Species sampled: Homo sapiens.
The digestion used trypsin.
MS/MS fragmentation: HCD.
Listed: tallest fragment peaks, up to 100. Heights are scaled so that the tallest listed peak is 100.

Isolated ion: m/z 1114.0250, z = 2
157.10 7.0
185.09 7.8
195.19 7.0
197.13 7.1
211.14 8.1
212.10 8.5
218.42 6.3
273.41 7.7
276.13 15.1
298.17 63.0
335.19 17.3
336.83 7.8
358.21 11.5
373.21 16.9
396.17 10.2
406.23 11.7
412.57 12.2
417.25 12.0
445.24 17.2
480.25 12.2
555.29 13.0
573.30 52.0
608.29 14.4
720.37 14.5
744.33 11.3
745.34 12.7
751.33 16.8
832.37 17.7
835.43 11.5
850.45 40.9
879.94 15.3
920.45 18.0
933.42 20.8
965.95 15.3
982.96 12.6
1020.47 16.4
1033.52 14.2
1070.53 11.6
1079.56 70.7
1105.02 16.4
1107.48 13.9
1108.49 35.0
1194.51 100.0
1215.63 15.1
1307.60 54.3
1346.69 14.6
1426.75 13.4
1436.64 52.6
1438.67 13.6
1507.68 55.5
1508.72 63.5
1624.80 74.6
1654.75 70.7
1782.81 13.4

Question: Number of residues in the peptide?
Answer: Its length is 21 residues.

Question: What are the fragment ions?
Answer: 335.19: y3 | 406.23: y4 | 608.29: y6 | 745.34: y7 | 832.37: y8 | 933.42: y9 | 1020.47: y10 | 1107.48: y11 | 1194.51: y12 | 1307.60: y13 | 1436.64: y14 | 1507.68: y15 | 1654.75: y16 | 1782.81: y17 | 1070.53: y20^2 | 185.09: b2 | 298.17: b3 | 445.24: b4 | 573.30: b5 | 720.37: b6 | 920.45: b8 | 1033.52: b9 | 555.29: b5-H2O | 157.10: a2 | 417.25: a4 | 1105.02: p-H2O^2 | 211.14: int. PL | 276.13: int. FQ | 358.21: int. PLF

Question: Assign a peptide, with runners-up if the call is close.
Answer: SPLFQFAEISSSTSHSDASTK (confidence 0.99)

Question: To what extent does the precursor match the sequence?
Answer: The error is -3.9 ppm relative to the theoretical m/z of 1114.0293.

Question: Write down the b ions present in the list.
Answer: b2, b3, b4, b5, b6, b8 and b9.

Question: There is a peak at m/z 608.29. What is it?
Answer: For m/z 608.29, the assignment is y6: the last 6 residues (SDASTK), charge 1+.

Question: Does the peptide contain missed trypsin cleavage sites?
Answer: None present.